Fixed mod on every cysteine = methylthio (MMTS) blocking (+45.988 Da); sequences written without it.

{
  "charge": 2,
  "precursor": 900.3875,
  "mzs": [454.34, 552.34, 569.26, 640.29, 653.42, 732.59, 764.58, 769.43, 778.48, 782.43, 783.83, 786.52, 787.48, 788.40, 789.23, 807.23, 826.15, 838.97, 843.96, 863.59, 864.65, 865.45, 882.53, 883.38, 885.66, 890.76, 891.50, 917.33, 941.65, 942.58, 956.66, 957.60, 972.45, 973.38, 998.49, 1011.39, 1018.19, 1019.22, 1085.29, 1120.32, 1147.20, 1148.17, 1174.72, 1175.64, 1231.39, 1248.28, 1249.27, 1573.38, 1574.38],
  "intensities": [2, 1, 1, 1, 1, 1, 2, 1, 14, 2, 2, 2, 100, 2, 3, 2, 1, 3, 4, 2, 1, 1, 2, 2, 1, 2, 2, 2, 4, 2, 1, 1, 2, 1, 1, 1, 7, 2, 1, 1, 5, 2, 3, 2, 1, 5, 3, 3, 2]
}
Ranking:
1) ILPDLTETQCADCSAK (99%)
Mods: only the fixed ones | Monoisotopic mass: 1798.7610 Da | Intensity explained: 73% | Bond coverage: 7 of 15 | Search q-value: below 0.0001 | Neutral mass: 1798.760 Da | Stretches of unproven order: P3-L5, C10-K16
Fragment matches:
m/z 778.48: y14-H2O 2+
m/z 782.43: b7
m/z 787.48: y14 2+
m/z 789.23: y7
m/z 843.96: y15 2+
m/z 883.38: b8
m/z 917.33: y8
m/z 1018.19: y9
m/z 1019.22: y9 M+1
m/z 1147.20: y10
m/z 1148.17: y10 M+1
m/z 1248.28: y11
m/z 1249.27: y11 M+1
m/z 1573.38: y14
m/z 1574.38: y14 M+1

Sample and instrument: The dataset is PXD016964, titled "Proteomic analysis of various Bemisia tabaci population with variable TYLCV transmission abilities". Sample: Bemisia tabaci. Sample details: material: whole adult insects; medium: cotton seedlings. enzyme=trypsin. Run on LTQ Orbitrap Velos. MS2 resolution: low (0.5 m/z tolerance).